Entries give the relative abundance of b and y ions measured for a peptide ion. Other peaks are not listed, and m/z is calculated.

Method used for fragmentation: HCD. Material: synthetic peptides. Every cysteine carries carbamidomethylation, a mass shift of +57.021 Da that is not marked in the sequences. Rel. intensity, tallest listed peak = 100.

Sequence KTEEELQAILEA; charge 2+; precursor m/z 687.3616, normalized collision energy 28
219.098 17 y2
332.182 27 y3
359.193 2 b3
429.714 21 b7++
445.266 3 y4
465.232 52 b8++
488.235 3 b4
516.303 2 y5
521.774 23 b9++
578.316 10 b10++
617.278 8 b5
642.838 2 b11++
730.362 10 b6
858.420 22 b7
929.457 80 b8
1042.542 100 b9
1155.626 31 b10

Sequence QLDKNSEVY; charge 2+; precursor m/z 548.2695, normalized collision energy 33
182.081 100 y1
242.150 5 b2
281.150 28 y2
357.177 2 b3
408.198 7 b7++
457.733 2 b8++
485.272 2 b4
599.315 2 b5
686.347 4 b6
739.362 2 y6
815.389 33 b7
854.389 13 y7
914.458 9 b8
967.473 2 y8

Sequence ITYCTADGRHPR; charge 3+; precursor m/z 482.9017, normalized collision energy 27
215.139 11 b2
311.680 13 y5++
404.712 1 y7++
409.231 1 y3
455.236 9 y8++
535.251 25 y9++
616.783 100 y10++
622.353 2 y5
667.307 77 y11++

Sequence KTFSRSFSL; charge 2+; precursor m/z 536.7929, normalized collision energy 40
132.102 10 y1
219.134 12 y2
230.150 3 b2
471.246 2 b8++
609.336 4 y5
696.367 21 y6
707.383 2 b6
843.436 80 y7
854.452 2 b7
944.484 100 y8

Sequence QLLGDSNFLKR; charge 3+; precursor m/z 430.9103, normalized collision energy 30
175.119 23 y1
208.653 2 y3++
242.150 5 b2
282.187 7 y4++
303.214 20 y2
339.208 7 y5++
355.234 1 b3
382.724 41 y6++
416.298 35 y3
440.238 18 y7++
468.749 100 y8++
525.291 36 y9++
563.366 33 y4
677.409 13 y5
764.441 16 y6
879.468 7 y7
936.490 19 y8

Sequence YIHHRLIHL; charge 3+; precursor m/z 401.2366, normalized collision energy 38
132.102 34 y1
269.161 91 y2
354.190 24 b5++
382.245 8 y3
394.748 20 y6++
410.732 5 b6++
414.214 25 b3
463.278 29 y7++
495.329 5 y4
651.430 30 y5
707.374 17 b5
788.489 100 y6
820.458 10 b6
925.548 6 y7

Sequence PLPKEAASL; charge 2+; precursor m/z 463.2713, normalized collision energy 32
132.102 20 y1
211.144 34 b2
219.134 21 y2
290.171 2 y3
354.208 1 b7++
358.203 6 y7++
490.251 4 y5
565.334 2 b5
618.346 7 y6
636.372 4 b6
707.409 7 b7
715.398 100 y7
794.441 5 b8
828.483 6 y8

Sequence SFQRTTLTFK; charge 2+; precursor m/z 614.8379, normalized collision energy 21
147.113 86 y1
235.108 13 b2
294.181 95 y2
363.166 7 b3
395.229 44 y3
468.251 22 b8++
497.788 16 y8++
508.313 9 y4
519.267 10 b4
541.785 13 b9++
571.322 7 y9++
609.361 8 y5
620.315 9 b5
710.408 7 y6
721.363 6 b6
834.447 43 b7
866.509 10 y7
935.495 80 b8
994.568 10 y8
1082.563 100 b9

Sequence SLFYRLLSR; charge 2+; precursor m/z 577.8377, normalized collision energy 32
175.119 100 y1
201.123 96 b2
262.151 24 y2
322.714 4 y5++
348.192 27 b3
375.235 18 y3
404.245 15 y6++
477.780 27 y7++
488.319 46 y4
534.322 7 y8++
667.356 22 b5
780.440 18 b6
807.484 6 y6
893.524 28 b7
954.552 7 y7
980.556 48 b8

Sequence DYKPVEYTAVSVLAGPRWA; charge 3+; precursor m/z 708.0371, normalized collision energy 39
265.148 2 y4++
276.134 3 y2
279.098 5 b2
366.682 2 b6++
407.193 3 b3
432.235 4 y3
448.213 2 b7++
498.737 8 b8++
504.245 2 b4
529.288 30 y4
534.256 3 b9++
586.310 100 y5
603.314 8 b5
627.306 4 b11++
657.347 85 y6
732.356 19 b6
760.399 3 y14++
770.431 56 y7
869.499 13 y8
895.420 12 b7
956.531 30 y9
996.467 9 b8
1055.600 5 y10
1067.504 12 b9
1126.637 2 y11
1253.605 2 b11

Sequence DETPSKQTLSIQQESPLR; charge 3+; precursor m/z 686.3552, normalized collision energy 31
175.119 15 y1
193.132 1 y3++
236.648 1 y4++
245.077 65 b2
288.203 3 y2
346.124 26 b3
385.256 33 y3
429.227 6 y7++
444.209 4 b8++
472.288 63 y4
485.769 2 y8++
544.267 6 b10++
585.828 2 y10++
601.330 67 y5
658.304 2 b6
729.389 100 y6
764.428 4 y13++
786.363 8 b7
807.944 2 y14++
856.471 21 y15++
857.448 92 y7
887.411 17 b8
906.994 7 y16++
970.532 17 y8
971.516 6 y17++
1000.495 9 b9
1057.564 35 y9
1087.527 14 b10
1170.648 6 y10
1200.611 5 b11
1271.695 5 y11
1328.669 2 b12
1399.754 4 y12

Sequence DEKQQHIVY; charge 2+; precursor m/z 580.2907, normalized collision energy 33
182.081 30 y1
245.077 13 b2
281.150 33 y2
373.172 3 b3
383.678 100 b6++
440.220 31 b7++
458.256 2 y7++
489.754 11 b8++
501.230 8 b4
522.777 3 y8++
531.293 7 y4
629.289 17 b5
659.351 2 y5
766.348 90 b6
787.410 3 y6
879.432 24 b7
915.505 6 y7
978.500 3 b8